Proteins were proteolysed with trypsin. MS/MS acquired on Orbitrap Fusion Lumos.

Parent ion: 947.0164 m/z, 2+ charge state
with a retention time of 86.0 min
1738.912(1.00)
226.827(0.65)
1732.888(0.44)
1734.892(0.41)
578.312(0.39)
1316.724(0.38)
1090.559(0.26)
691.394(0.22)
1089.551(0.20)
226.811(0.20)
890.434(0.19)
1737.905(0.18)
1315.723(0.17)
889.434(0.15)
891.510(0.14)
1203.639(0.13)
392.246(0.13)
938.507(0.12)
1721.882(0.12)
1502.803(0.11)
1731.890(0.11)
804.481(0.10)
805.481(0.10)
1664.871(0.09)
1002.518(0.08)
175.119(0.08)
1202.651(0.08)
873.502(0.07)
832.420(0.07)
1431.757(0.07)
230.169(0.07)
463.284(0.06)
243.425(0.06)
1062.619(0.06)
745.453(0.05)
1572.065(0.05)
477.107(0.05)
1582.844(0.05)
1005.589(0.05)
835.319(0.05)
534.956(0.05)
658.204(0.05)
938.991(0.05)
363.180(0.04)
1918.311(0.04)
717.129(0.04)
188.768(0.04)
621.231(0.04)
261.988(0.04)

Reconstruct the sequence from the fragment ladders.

The precursor at m/z 947.0164 with charge 2+ has a neutral mass of 1892.018 Da.

y ladder (C-terminus first), start = water + proton (19.018):
y1 175.119: +156.101 = R
y3 363.180: +188.061 = a mass that would fit G + M, or S + T
y? 832.420: +469.240 = a stretch of undetermined residues
y? 889.434: +57.014 = G
y? 1002.518: +113.084 = L/I
y? 1089.551: +87.033 = S
y? 1202.651: +113.100 = L/I
y? 1315.723: +113.072 = L/I
From the end of the y ladder to the whole peptide (MH+): 577.30 = a mass that would fit S + W, after taking off the terminal +304.21

b series, read from the N-terminus, beginning at a proton (1.007):
b1 392.246: +391.239 = S with the terminal +304.21
b2 463.284: +71.038 = A
b3 578.312: +115.028 = D
b4 691.394: +113.082 = L/I
b5 804.481: +113.087 = L/I
b6 891.510: +87.029 = S

Result: (+304.21)-SADLLSLG{469.240}{188.061}R, incomplete where a mass is shown. L = Leu or Ile.

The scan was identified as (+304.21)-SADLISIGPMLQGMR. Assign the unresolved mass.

- PMLQ: calculated 469.236, observed 469.240
- GM: calculated 188.062, observed 188.061
The peptide's calculated mass is 1892.018 Da.

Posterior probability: 99%
Peak labels:
y1	175.119
y3	363.180
y7	832.420
y8	889.434
y9	1002.518
y10	1089.551
y11	1202.651
y12	1315.723
b1	392.246
b2	463.284
b3	578.312
b4	691.394
b5	804.481
b6	891.510
b6-H2O	873.502
prec-NH3^2+	938.507
b5 13C	805.481
y10 13C	1090.559